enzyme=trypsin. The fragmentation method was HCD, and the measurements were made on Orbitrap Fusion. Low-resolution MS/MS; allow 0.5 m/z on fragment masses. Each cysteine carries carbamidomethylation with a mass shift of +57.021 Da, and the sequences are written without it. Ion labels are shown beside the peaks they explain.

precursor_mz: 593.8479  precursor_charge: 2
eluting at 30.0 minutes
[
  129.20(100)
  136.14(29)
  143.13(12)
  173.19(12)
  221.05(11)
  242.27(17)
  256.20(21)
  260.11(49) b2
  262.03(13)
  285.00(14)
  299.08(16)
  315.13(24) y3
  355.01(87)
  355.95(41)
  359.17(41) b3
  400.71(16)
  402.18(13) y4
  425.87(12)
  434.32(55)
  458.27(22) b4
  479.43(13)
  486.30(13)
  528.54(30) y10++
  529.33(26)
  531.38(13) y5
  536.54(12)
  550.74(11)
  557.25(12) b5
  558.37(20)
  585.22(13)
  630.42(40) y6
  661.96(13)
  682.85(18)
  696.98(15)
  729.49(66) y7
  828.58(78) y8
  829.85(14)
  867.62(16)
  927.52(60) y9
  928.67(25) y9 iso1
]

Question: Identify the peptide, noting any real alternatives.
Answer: MKVVVVESPAK - 99%

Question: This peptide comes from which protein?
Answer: DNA topoisomerase 1 (topA, A0AAX3WAC4), residues 1 to 11.

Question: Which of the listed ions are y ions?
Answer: y3, y4, y5, y6, y7, y8, y9 and y10.